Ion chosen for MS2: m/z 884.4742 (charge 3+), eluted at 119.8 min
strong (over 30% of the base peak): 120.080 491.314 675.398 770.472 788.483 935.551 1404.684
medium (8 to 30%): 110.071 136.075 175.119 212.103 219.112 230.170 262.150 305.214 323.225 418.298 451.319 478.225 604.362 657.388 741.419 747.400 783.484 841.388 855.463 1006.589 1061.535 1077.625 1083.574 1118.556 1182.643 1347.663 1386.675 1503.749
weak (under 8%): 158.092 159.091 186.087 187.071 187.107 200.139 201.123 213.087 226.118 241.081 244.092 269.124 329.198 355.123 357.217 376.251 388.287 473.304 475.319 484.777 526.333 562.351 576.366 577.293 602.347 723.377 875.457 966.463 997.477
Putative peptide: [TMTpro]-SVPSIFAAAVGTQGWQGLVSSER
Confidence: 99%
Other candidates: -
Chemical formula: C112[13C]7H188N30[15N]2O36
Error: -1.2 ppm
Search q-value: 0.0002
Protein match: Angiomotin-like protein 2 (Amotl2, Q8K371)
Observed mass: 2650.401 Da
Peak assignments:
788.48 → b5
120.08 → immonium F
935.55 → b6
1404.68 → y13
491.31 → b2
770.47 → b5-H2O
675.40 → b4
1006.59 → b7
1118.56 → y10
657.39 → b4-H2O
747.40 → y7
175.12 → y1
305.21 → tag ion
478.23 → y4
1077.63 → b8
1503.75 → y14
1061.54 → y9
1386.68 → y13-H2O
1347.66 → y12
219.11 → internal-FA
473.30 → b2-H2O
875.46 → y8
159.09 → immonium W
158.09 → y1-NH3
187.11 → internal-VS
577.29 → y5
186.09 → internal-QG
201.12 → internal-SI

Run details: Taxon: Mus musculus. Experimental condition: material: chondrocytes; extract: total protein (unenriched); fraction: 07. Peptides were produced with trypsin as the protease. Data were collected on Orbitrap Fusion Lumos.